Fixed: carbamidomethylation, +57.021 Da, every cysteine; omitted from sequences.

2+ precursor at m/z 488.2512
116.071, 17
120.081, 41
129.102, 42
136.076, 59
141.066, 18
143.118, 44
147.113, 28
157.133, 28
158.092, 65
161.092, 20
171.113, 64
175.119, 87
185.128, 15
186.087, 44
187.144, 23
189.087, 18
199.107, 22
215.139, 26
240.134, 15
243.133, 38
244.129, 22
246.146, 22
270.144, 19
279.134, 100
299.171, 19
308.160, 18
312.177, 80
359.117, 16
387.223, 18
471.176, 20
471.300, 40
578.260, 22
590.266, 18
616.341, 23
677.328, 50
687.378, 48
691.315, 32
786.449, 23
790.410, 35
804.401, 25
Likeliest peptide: NAIVCDGVK
ID confidence: firm
Mass error: +2.4 ppm
Cleavages seen: 4 of 8
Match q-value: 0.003
Matched peaks:
116.071, 17 [unassigned]
120.081, 41 [unassigned]
129.102, 42 [y1-H2O]
136.076, 59 [unassigned]
141.066, 18 [unassigned]
143.118, 44 [unassigned]
147.113, 28 [y1]
157.133, 28 [unassigned]
158.092, 65 [a2]
161.092, 20 [unassigned]
171.113, 64 [unassigned]
175.119, 87 [unassigned]
185.128, 15 [unassigned]
186.087, 44 [b2]
187.144, 23 [unassigned]
189.087, 18 [unassigned]
199.107, 22 [unassigned]
215.139, 26 [unassigned]
240.134, 15 [unassigned]
243.133, 38 [unassigned]
244.129, 22 [unassigned]
246.146, 22 [unassigned]
270.144, 19 [unassigned]
279.134, 100 [unassigned]
299.171, 19 [b3]
308.160, 18 [unassigned]
312.177, 80 [unassigned]
359.117, 16 [unassigned]
387.223, 18 [unassigned]
471.176, 20 [unassigned]
471.300, 40 [unassigned]
578.260, 22 [y5]
590.266, 18 [unassigned]
616.341, 23 [unassigned]
677.328, 50 [y6]
687.378, 48 [unassigned]
691.315, 32 [unassigned]
786.449, 23 [unassigned]
790.410, 35 [y7]
804.401, 25 [unassigned]

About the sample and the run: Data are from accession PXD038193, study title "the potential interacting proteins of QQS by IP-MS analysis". The biological material was derived from Arabidopsis thaliana. Sample details: material: anthers; time: flower stage 12-15; genotype: QQS overexpression (35S:QQS-GFP); extract: anti-GFP immunoprecipitation. Cleavage enzyme: trypsin. The fragmentation method was HCD, and the measurements were made on LTQ.